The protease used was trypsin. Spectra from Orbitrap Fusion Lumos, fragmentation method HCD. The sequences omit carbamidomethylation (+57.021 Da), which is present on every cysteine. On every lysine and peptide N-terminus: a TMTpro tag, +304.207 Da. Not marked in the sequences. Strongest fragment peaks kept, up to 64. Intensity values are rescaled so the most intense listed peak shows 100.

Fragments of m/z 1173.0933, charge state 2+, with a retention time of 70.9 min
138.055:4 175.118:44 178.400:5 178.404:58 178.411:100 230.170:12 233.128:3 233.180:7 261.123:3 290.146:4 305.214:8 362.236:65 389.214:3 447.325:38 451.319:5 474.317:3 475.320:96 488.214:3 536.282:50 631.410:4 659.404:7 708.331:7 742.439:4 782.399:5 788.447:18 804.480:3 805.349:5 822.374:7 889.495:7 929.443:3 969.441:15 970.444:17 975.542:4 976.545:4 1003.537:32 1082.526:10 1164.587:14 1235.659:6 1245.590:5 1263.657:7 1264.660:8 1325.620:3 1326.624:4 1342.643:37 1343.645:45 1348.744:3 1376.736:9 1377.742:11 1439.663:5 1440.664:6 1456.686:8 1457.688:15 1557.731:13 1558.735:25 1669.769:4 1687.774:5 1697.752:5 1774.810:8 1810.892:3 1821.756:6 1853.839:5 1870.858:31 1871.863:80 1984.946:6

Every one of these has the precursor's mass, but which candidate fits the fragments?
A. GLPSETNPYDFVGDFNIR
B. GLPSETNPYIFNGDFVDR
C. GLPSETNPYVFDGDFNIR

B, which is GLPSETNPYIFNGDFVDR.

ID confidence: 0.99
Fragment matches: y1 (175.12) | PY-CO internal (233.13) | PY internal (261.12) | y2 (290.15) | intact tag (305.21) | b1 (362.24) | y3 (389.21) | a2 (447.33) | b2 (475.32) | y4 (536.28) | a4 (631.41) | b4 (659.40) | y6 (708.33) | b5 (788.45) | y7-NH3 (805.35) | y7 (822.37) | b6 (889.50) | y8 (969.44) | y8 M+1 (970.44) | a7 (975.54) | b7 (1003.54) | y9 (1082.53) | parent-NH3++ (1164.59) | a9 (1235.66) | y10 (1245.59) | b9 (1263.66) | b9 M+1 (1264.66) | y11-NH3 (1325.62) | y11-NH3 M+1 (1326.62) | y11 (1342.64) | y11 M+1 (1343.65) | a10 (1348.74) | b10 (1376.74) | b10 M+1 (1377.74) | y12-NH3 (1439.66) | y12-NH3 M+1 (1440.66) | y12 (1456.69) | y13 (1557.73) | y13 M+1 (1558.74) | y16-NH3 (1853.84) | y16 (1870.86)